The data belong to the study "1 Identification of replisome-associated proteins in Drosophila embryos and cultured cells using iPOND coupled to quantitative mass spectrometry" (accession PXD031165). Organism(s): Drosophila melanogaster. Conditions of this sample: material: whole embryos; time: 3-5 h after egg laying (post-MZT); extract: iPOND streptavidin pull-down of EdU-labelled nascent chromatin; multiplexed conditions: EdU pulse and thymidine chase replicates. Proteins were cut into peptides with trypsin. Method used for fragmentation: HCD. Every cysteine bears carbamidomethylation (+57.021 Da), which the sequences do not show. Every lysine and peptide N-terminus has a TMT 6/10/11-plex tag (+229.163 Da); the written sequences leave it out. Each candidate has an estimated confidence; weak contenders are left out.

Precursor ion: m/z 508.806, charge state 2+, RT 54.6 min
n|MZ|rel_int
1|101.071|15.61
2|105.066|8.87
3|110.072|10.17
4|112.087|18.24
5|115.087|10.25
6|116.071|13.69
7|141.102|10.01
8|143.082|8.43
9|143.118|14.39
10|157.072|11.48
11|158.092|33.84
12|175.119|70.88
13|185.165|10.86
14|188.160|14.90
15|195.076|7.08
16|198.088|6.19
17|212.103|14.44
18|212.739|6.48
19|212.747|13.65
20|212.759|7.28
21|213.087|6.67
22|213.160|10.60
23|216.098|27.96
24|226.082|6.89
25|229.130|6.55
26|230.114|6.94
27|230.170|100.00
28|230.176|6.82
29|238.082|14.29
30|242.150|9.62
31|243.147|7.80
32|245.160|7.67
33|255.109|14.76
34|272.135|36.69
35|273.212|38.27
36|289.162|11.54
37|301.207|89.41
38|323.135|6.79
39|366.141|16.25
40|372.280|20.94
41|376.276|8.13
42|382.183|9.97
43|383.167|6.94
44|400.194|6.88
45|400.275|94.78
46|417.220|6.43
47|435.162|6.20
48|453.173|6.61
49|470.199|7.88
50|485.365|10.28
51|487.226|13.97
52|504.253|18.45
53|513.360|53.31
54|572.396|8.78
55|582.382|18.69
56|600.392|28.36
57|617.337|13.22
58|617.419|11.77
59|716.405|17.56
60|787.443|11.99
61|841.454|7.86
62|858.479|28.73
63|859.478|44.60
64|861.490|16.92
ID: AVLSQNR (99%)
Modified residues: only the fixed ones
Intensity explained: 65%
Cleavages seen: 6 of 6
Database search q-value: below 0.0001
Stretches of unproven order: none
Ion assignments: 101.071 (imm(Q)) | 112.087 (imm(R-17)) | 158.092 (y1-17) | 175.119 (y1) | 185.165 (internal-VL-28) | 198.088 (internal-SQ-18) | 213.160 (internal-VL) | 216.098 (internal-SQ) | 230.170 (tag ion) | 272.135 (y2-17) | 273.212 (a1) | 289.162 (y2) | 301.207 (b1) | 372.280 (a2) | 400.194 (y3-17) | 400.275 (b2) | 417.220 (y3) | 485.365 (a3) | 487.226 (y4-17) | 504.253 (y4) | 513.360 (b3) | 572.396 (a4) | 582.382 (b4-18) | 600.392 (b4) | 617.337 (y5) | 716.405 (y6)